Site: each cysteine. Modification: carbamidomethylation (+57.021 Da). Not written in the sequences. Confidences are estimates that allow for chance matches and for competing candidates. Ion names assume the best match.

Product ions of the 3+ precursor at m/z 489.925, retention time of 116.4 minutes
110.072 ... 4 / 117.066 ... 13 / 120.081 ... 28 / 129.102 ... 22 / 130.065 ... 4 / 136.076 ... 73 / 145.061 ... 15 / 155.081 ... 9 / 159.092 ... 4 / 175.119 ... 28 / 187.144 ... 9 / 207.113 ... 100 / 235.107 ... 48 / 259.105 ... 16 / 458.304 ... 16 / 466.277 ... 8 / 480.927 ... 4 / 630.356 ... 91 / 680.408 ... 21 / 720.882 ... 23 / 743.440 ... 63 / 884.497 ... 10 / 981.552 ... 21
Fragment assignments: a2 (117.066) | Imm-F (120.081) | Imm-Y (136.076) | b2 (145.061) | y1 (175.119) | b3 (259.105) | y3 (466.277) | y5 (680.408) | y7 (884.497) | y8 (981.552)
Best match: SGNLDPGFTIYKR
Assignment confidence: 0.99
Mods: none; Formula: C66H102N18O20; Cleavages seen: 7 of 12; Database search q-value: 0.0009; Protein: Tail-specific protease prc (prc, Q88M55)

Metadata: Sample organism: Pseudomonas putida KT2440. Experimental condition: strain: PaW85 (KT2440 isogenic); material: whole cells; genotype: rluA deletion; medium: M9 glucose + casamino acids; time: mid-log phase. Peptides were produced with trypsin as the protease. Mass spectrometer: LTQ Orbitrap XL.